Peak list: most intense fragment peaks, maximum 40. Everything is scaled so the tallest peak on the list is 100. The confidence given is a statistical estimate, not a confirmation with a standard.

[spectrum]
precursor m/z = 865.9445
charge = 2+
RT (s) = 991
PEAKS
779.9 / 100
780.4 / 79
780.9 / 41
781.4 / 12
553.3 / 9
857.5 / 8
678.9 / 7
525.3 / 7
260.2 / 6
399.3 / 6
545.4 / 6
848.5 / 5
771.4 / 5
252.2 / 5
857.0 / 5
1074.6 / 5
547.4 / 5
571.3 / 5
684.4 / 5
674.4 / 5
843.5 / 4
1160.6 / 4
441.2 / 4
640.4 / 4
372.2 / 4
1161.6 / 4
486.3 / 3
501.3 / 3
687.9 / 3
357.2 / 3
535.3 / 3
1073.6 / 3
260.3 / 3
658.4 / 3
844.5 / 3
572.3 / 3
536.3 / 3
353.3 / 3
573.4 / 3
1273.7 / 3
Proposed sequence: ATPSTLSGDQVEGDLLK (0.99)
Formula: C73H123N19O29
Theoretical neutral mass: 1729.8734 Da
Mass error: +0.6 ppm
Bond coverage: 8 of 16
Protein: Vacuolar zinc transporter COT1 (COT1, P32798)
Location: 306-322
Organism: Saccharomyces cerevisiae
Measured neutral mass: 1729.874 Da
Termini: one end was not made by the enzyme
Stretches of unproven order: A1-T2, P3-S4, G8-V11, G13-L15, L16-K17
Fragment ions: b3-H2O at 252.2 | y2 at 260.2 | b4 at 357.2 | b5-NH3 at 441.2 | y5 at 545.4 | b6-H2O at 553.3 | b6 at 571.3 | b7-H2O at 640.4 | b7 at 658.4 | y6 at 674.4 | y13^2+ at 687.9 | y15^2+ at 779.9 | parent-H2O^2+ at 857.0 | y10 at 1073.6 | y11 at 1160.6 | y11 iso1 at 1161.6 | y12 at 1273.7

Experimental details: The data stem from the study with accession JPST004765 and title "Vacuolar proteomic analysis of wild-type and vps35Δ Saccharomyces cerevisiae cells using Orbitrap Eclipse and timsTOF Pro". This one is from Saccharomyces cerevisiae. Proteolysis was carried out with trypsin. Fragment masses are of low resolution, good to about 0.5 m/z.